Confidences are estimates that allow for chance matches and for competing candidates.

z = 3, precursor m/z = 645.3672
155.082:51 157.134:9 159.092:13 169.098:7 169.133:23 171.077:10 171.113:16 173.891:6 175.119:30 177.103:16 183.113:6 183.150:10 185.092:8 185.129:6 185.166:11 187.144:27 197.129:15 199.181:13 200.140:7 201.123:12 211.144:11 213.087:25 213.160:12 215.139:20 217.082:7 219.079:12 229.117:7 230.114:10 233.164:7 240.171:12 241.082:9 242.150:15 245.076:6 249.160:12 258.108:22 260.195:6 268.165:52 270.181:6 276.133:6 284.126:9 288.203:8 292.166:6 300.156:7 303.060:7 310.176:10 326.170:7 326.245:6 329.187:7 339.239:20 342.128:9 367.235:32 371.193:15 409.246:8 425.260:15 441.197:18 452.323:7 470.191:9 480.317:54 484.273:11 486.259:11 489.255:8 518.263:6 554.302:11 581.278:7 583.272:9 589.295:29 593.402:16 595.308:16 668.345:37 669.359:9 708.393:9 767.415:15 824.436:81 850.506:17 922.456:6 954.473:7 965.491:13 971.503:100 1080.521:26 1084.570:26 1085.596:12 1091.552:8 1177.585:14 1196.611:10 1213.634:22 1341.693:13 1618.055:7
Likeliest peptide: PGIVLIQEIFGVNEHIR (prob. 0.99)
Modifications: none
Elemental formula: C89H144N24O24
Calculated mass: 1933.0785 Da
Matched intensity: 56%
Bonds covered: 15 of 16
From protein: Carboxymethylenebutenolidase (Dienelactone) hydrolase (DLH) (Rmet_3645, Q1LH59)
Position in protein: 33-49
Neutral mass: 1933.080 Da
Fragment assignments: y1 (175.119); y2 (288.203); y3 (425.260); y4 (554.302); y5 (668.345); y6 (767.415); y7 (824.436); y8 (971.503); y8++ (486.259); y10 (1213.634); y11 (1341.693); b2 (155.082); b3 (268.165); b4 (367.235); b5 (480.317); b6 (593.402); b8 (850.506); y5-NH3++ (326.170); y8-NH3 (954.473); y10-NH3 (1196.611); a3 (240.171); a4 (339.239); a5 (452.323); GI internal (171.113); IV-CO internal (185.166); IV internal (213.160); QE-CO internal (230.114); IQ internal (242.150); QE internal (258.108); GIV internal (270.181); IVL internal (326.245); IQE internal (371.193); LIQE internal (484.273); QEIF internal (518.263)

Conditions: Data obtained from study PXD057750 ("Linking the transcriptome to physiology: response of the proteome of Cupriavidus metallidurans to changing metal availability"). Species of origin: Cupriavidus metallidurans CH34. Sample conditions: medium: Tris-buffered mineral salt medium with sodium gluconate. Proteins were subjected to digestion with trypsin. The fragmentation method was HCD, and the measurements were made on Orbitrap Exploris 480.